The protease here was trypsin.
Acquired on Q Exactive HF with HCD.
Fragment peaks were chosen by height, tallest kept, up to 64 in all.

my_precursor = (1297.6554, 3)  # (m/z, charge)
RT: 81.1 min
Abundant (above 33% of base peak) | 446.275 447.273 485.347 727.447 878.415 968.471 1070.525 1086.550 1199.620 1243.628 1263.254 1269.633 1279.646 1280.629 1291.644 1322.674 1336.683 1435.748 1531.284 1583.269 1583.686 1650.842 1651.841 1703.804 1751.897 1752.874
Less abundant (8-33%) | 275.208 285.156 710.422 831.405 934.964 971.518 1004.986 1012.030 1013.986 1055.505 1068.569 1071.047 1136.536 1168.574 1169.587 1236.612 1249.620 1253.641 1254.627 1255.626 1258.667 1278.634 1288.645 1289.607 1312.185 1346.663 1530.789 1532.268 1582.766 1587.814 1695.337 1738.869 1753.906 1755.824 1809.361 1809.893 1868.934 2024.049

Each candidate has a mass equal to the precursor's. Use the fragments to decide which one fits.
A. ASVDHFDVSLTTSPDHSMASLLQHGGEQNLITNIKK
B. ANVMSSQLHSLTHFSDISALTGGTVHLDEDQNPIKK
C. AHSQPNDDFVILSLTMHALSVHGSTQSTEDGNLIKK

Which one? B, ANVMSSQLHSLTHFSDISALTGGTVHLDEDQNPIKK. The counts of b and y ions that match are 2 for A, 28 for B and 2 for C.

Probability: 99%
Assigned peaks:
- y2, 275.208
- y4, 485.347
- y6, 727.447
- y8, 971.518
- y9, 1086.550
- y10, 1199.620
- y11, 1336.683
- y12, 1435.748
- y15, 1650.842
- y16, 1751.897
- y19++, 1012.030
- y20++, 1068.569
- y22++, 1169.587
- y28++, 1530.789
- b3, 285.156
- b8, 831.405
- b9, 968.471
- b10, 1055.505
- b11, 1168.574
- b12, 1269.633
- b16, 1755.824
- b16++, 878.415
- b17++, 934.964
- b19++, 1013.986
- b20++, 1070.525
- b26++, 1346.663
- b30++, 1582.766
- b32++, 1703.804
- y6-NH3, 710.422
- b19-H2O++, 1004.986
- parent-H2O+++, 1291.644
- y28++ isotope, 1531.284
- b30++ isotope, 1583.269
- y15 isotope, 1651.841